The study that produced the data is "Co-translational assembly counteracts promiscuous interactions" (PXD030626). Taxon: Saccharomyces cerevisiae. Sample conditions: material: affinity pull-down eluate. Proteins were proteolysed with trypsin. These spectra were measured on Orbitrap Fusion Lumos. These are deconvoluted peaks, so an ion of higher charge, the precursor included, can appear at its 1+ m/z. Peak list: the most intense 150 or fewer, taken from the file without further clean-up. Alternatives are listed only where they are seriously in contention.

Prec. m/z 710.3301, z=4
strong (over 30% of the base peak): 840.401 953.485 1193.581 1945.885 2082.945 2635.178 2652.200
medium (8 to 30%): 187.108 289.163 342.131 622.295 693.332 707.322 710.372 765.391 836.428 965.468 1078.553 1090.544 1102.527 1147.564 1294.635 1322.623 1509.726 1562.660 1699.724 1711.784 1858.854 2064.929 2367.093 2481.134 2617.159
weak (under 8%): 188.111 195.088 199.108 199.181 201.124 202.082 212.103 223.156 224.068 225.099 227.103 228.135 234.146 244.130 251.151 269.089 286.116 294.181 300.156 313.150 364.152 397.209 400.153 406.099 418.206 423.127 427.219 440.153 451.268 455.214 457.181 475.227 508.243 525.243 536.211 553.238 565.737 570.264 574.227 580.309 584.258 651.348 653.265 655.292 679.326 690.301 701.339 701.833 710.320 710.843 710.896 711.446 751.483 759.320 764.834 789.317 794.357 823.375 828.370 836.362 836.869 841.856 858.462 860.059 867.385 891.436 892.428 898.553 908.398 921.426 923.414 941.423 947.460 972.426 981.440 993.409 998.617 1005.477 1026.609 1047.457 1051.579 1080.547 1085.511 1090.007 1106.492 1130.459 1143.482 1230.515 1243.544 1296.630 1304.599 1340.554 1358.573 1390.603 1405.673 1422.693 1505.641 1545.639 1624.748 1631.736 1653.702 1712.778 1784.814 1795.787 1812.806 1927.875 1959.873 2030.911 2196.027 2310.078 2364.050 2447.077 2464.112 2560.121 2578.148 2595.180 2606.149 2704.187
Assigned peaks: 2652.200 y24 | 840.401 y7 | 2082.945 y18 | 2635.178 y24-NH3 | 953.485 y8 | 1945.885 y17 | 1147.564 y10 | 693.332 y6 | 1090.544 y9 | 1509.726 y13 | 187.108 b2 | 2367.093 y21 | 1294.635 y11 | 2064.929 y18-H2O | 1858.854 y16 | 1711.784 y15 | 622.295 y5 | 289.163 y2 | 2481.134 y22 | 475.227 y4 | 2595.180 y23 | 2464.112 y22-NH3 | 2196.027 y19 | 2310.078 y20 | 1624.748 y14 | 1927.875 y17-H2O | 223.156 IH-CO internal | 286.116 GNN internal | 1090.007 y19-NH3 2+ | 244.130 b3 | 251.151 IH internal | 1405.673 y12-NH3 | 225.099 HS internal | 2578.148 y23-NH3 | 195.088 GH internal | 823.375 y7-NH3 | 1712.778 y15 isotope | 228.135 NI internal | 188.111 b2 isotope | 1422.693 y12 | 418.206 y3
Ranked matches:
- SVGNNGNIHSFSDSQFGHIFAFGENR: 99%
Modifications: none
Calculated monoisotopic mass: 2837.2906 Da
Precursor error: +0.2 ppm
Explained intensity: 58%
Bonds covered: 23 of 25
Precursor neutral mass: 2837.291 Da
Order taken from the database: S1-V2, N25-R26